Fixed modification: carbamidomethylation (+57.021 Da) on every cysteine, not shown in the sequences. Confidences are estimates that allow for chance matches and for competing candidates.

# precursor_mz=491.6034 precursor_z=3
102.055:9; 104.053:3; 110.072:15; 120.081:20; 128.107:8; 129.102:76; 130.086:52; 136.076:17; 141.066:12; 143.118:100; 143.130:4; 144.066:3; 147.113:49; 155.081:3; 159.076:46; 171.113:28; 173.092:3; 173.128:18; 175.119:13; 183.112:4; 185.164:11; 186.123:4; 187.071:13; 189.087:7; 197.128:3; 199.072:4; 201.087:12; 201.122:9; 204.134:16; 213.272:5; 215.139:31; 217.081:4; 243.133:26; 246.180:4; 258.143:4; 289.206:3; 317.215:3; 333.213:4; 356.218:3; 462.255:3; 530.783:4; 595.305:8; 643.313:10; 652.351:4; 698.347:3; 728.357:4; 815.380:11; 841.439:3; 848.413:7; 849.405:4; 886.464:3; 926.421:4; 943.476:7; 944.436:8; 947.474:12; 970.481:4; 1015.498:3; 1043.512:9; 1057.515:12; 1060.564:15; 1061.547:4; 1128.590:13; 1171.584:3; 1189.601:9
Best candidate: AVIELVDRDESVK
Match probability: 0.99
Could also be: nothing close
Elemental formula: C63H109N17O23
Precursor mass error: +0.1 ppm
Backbone bonds with an ion: 9 of 12
Fragment assignments: imm E (102.055), y1-18 (129.102), y1-17 (130.086), a2 (143.118), y1 (147.113), b2 (171.113), y2 (246.180), y3 (333.213), IEL internal (356.218), y4 (462.255), y9(2+) (530.783), y10(2+) (595.305), y7 (848.413), y8 (947.474), y9 (1060.564), y10-18 (1171.584), y10 (1189.601)

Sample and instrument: Sample organism: Hyphomicrobium sp. MC8b. Conditions of this sample: strain: MC8b; material: cells; medium: mineral minimal medium; time: exponential phase; genome: PRJEB40967. Digest: trypsin. The data come from Q Exactive HF.